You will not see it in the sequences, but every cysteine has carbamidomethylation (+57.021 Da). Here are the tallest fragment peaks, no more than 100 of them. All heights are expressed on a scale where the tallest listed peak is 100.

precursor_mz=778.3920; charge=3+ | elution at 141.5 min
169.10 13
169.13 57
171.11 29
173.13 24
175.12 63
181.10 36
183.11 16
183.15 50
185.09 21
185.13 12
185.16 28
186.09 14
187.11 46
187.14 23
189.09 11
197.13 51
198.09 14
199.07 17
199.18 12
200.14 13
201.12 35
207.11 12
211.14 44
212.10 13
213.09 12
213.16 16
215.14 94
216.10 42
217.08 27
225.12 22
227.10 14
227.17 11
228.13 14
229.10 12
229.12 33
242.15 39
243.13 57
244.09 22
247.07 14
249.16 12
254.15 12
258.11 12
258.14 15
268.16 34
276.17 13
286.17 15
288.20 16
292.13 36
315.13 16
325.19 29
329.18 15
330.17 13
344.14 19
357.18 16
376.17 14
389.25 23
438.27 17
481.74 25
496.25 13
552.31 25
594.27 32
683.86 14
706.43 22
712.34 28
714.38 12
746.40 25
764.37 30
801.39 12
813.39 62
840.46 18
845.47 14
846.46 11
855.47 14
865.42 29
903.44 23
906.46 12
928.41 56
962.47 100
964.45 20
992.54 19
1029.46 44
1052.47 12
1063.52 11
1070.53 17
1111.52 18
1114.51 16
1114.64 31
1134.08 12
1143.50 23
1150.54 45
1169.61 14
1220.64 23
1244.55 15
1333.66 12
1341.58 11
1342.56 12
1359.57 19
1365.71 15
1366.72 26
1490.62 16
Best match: SVVEDILANEISTPTGISATCR
Estimated confidence: 90%
Modified residues: only the fixed ones; Elemental formula: C97H165N27O37S; Error: -1.7 ppm; Backbone bonds with an ion: 10 of 21; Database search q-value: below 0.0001; Organism: Sparus aurata
Interpreted peaks: 169.10 (b2-H2O), 175.12 (y1), 187.11 (b2), 268.16 (b3-H2O), 286.17 (b3), 481.74 (y9++), 594.27 (y5), 764.37 (y7), 865.42 (y8), 962.47 (y9), 1063.52 (y10), 1070.53 (b10), 1150.54 (y11)

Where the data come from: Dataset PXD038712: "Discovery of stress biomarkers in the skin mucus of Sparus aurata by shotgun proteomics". The analysed material came from Sparus aurata. Experimental condition: material: skin mucus; treatment: hypoxia. Proteolysis: trypsin. The experiment used Q Exactive as its mass spectrometer.